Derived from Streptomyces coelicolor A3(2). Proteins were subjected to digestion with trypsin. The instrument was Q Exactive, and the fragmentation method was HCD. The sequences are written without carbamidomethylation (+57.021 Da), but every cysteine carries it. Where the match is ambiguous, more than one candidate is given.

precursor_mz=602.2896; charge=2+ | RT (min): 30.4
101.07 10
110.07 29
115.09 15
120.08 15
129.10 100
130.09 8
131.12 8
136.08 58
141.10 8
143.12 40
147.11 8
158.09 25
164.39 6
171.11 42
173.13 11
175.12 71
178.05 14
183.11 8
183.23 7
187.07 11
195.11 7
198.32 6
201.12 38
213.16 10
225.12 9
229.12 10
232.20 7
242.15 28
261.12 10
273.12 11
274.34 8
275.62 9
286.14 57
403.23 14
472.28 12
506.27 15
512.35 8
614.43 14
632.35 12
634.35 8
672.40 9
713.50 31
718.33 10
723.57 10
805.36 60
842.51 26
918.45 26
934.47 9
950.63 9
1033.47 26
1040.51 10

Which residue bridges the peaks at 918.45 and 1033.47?
It works out to 115.02, which fits aspartate (D) (residue mass 115.03).

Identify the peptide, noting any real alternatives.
{"VADLSDAELDR": 0.90}

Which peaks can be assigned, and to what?
y1 175.12, y3 403.23, y6 718.33, y7 805.36, y8 918.45, y9 1033.47, b2 171.11, b3 286.14, y1-17 158.09, y2-17 273.12, a2 143.12

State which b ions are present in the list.
b2 and b3.